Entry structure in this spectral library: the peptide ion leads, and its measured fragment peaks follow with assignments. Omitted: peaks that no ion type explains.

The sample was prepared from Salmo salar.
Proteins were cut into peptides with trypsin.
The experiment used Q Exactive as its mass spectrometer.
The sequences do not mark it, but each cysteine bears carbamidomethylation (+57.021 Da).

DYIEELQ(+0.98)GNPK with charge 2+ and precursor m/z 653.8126
mz 251.102; RelativeIntensity 1.00; label a2
mz 279.097; RelativeIntensity 0.54; label b2
mz 915.443; RelativeIntensity 0.37; label y8
mz 244.165; RelativeIntensity 0.32; label y2
mz 544.273; RelativeIntensity 0.30; label y5
mz 657.356; RelativeIntensity 0.25; label y6
mz 786.398; RelativeIntensity 0.20; label y7
mz 415.231; RelativeIntensity 0.20; label y4
mz 243.134; RelativeIntensity 0.14; label int(IE)
mz 1028.530; RelativeIntensity 0.13; label y9
mz 897.437; RelativeIntensity 0.12; label y8-H2O
mz 358.208; RelativeIntensity 0.11; label y3
mz 341.182; RelativeIntensity 0.07; label y3-NH3
mz 372.177; RelativeIntensity 0.07; label int(IEE)
mz 392.180; RelativeIntensity 0.07; label b3
mz 521.223; RelativeIntensity 0.04; label b4
Confidence in the match: near certain, 99%

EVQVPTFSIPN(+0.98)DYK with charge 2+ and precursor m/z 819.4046
mz 637.282; RelativeIntensity 1.00; label y5
mz 357.176; RelativeIntensity 0.52; label b3
mz 339.166; RelativeIntensity 0.50; label b3-H2O
mz 211.107; RelativeIntensity 0.26; label b2-H2O
mz 1182.570; RelativeIntensity 0.25; label y10
mz 310.175; RelativeIntensity 0.22; label y2
mz 228.134; RelativeIntensity 0.22; label int(VQ)
mz 619.270; RelativeIntensity 0.19; label y5-H2O
mz 328.114; RelativeIntensity 0.13; label int(PN(+0.98)D)
mz 433.207; RelativeIntensity 0.11; label int(PTFS)
mz 1085.508; RelativeIntensity 0.05; label y9
mz 425.199; RelativeIntensity 0.05; label y3
mz 540.231; RelativeIntensity 0.04; label y4
Confidence in the match: near certain, 98%